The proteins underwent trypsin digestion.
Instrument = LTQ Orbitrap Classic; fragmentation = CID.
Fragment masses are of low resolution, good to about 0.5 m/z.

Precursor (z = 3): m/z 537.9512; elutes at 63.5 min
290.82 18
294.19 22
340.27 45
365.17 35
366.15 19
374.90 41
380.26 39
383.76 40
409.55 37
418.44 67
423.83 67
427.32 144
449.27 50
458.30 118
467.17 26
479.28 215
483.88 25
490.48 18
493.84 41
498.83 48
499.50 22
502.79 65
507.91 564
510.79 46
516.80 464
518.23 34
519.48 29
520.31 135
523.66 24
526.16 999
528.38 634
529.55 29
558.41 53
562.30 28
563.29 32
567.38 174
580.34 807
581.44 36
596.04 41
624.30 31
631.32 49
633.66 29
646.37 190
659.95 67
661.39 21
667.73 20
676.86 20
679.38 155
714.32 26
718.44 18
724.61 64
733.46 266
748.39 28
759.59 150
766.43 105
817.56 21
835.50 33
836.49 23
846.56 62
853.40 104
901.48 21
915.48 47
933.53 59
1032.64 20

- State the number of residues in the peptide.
  Peptide length = 15 residues.

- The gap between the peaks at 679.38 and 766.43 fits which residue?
  They sit 87.05 apart, and that matches serine (S) (residue mass 87.03).

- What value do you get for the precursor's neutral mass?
  1610.832 Da; that is (m/z − 1.00728) times 3.

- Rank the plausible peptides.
  1) KALDAFISSVTNAM[Oxidation]K, firm

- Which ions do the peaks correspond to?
  y2	294.19
y3	365.17
b7^2	380.26
y7^2	383.76
b8^2	423.83
y8^2	427.32
b9-18^2	458.30
y4	479.28
y9^2	483.88
b10-18^2	507.91
b10^2	516.80
y5-18	562.30
y5-17	563.29
b11^2	567.38
y5	580.34
y5 13C	581.44
b6	646.37
b13^2	659.95
y6-18	661.39
y6	679.38
b14^2 or y14-18^2	733.46
b7	759.59
y7	766.43
b8	846.56
y8	853.40
b9	933.53
b10	1032.64

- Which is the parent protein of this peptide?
  DNA-binding protein HU-beta (hupB, A0A0P0EZV0), residues 23 to 37.

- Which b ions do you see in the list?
  b6, b7, b8, b9, b10, b11 and b13.

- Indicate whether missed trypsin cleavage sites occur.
  Yes, 1: after K1.